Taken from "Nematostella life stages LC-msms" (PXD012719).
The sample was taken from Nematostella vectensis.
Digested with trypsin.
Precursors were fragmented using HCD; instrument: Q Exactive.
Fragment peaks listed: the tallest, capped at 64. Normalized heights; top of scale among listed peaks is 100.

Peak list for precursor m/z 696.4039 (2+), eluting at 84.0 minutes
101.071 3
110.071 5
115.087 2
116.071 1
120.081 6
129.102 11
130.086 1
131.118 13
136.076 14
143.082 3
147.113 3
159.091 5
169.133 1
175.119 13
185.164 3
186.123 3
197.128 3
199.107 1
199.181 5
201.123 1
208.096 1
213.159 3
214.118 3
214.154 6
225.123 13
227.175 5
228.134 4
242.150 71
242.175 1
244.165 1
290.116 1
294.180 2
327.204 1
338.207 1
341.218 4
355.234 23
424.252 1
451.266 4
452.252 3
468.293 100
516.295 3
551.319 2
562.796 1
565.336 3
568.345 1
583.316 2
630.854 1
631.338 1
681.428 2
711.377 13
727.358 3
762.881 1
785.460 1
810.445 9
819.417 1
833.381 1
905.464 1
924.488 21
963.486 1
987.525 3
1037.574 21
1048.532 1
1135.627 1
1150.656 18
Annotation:
m/z 101.071: imm Q
m/z 169.133: internal PV-CO
m/z 175.119: y1
m/z 186.123: internal NV-CO
m/z 197.128: internal PV
m/z 199.181: internal IL-CO
m/z 214.118: internal NV
m/z 214.154: a2
m/z 225.123: b2-NH3
m/z 227.175: internal IL
m/z 228.134: internal LN
m/z 242.150: b2
m/z 294.180: internal PPV
m/z 327.204: internal LNV
m/z 338.207: b3-NH3
m/z 341.218: internal ILN
m/z 355.234: b3
m/z 451.266: y4-NH3
m/z 468.293: y4
m/z 565.336: b5-NH3
m/z 583.316: y5
m/z 630.854: y11-H2O^2
m/z 681.428: b6
m/z 711.377: y6
m/z 810.445: y7
m/z 924.488: y8
m/z 1037.574: y9
m/z 1150.656: y10
Rank 1: IQILNVQDPPVR
P(correct): 99%
Molecular formula: C62H106N18O18 | Matched intensity: 77% | Bonds covered: 8 of 11 | Neutral mass: 1390.793 Da | Order not fixed by the main ion series: I1-Q2, P9-V11